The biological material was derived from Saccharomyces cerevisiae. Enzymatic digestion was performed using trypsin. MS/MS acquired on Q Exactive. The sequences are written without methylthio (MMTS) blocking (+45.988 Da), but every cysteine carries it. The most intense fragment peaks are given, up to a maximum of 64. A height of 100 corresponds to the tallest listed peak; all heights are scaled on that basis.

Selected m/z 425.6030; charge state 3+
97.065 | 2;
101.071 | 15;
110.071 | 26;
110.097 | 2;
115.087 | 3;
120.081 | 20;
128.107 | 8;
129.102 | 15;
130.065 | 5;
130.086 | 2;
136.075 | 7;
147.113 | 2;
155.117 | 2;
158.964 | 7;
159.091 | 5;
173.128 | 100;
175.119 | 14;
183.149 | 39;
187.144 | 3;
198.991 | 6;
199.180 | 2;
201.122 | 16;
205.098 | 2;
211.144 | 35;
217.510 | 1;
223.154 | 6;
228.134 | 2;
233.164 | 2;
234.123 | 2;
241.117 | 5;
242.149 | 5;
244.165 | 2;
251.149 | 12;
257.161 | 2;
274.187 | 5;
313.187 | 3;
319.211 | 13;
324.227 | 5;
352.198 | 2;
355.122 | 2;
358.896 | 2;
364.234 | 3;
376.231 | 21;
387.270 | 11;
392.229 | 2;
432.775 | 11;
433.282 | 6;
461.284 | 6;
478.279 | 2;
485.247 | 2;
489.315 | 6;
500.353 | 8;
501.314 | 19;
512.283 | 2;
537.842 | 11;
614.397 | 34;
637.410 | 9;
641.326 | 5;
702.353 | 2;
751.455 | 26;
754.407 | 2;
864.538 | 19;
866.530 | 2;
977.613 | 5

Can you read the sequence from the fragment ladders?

The neutral mass calculated from the precursor m/z 425.6030 and charge 3+ is 1273.787 Da.

y ladder as read from the C-terminus, with water plus a proton (19.018) as the base:
y1 175.119: +156.101 = R
y2 274.187: +99.068 = V
y3 387.270: +113.083 = L/I
y4 501.314: +114.044 = N
y5 614.397: +113.083 = L/I
y6 751.455: +137.058 = H
y7 864.538: +113.083 = L/I
Interval from the last y ion to the full peptide (MH+): 410.26 = a gap of unknown composition

Combined: (410.26 Da)LHLNLVR. These steps give only the mass of each gap. L = Leu or Ile.

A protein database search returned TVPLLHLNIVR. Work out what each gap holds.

TVPL accounts for the 410.26 gap (calc. 410.253).
Peptide mass: 1273.787 Da (calculated).

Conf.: confident
Peaks accounted for:
| m/z | ion |
|---|---|
| 173.128 | a2 |
| 183.149 | int(PL-CO) |
| 211.144 | int(PL) |
| 614.397 | y5 |
| 751.455 | y6 |
| 110.071 | immonium H |
| 376.231 | y6++ |
| 864.538 | y7 |
| 501.314 | y4 |
| 201.122 | b2 |
| 175.119 | y1 |
| 251.149 | int(LH) |
| 432.775 | y7++ |
| 537.842 | y9++ |
| 387.270 | y3 |
| 223.154 | int(LH-CO) |
| 489.315 | y8++ |
| 461.284 | int(PLLH) |
| 274.187 | y2 |
| 324.227 | int(PLL) |
| 364.234 | int(LLH) |
| 228.134 | int(LN) |
| 478.279 | int(LHLN) |
| 257.161 | y2-NH3 |
| 358.896 | y9+++ |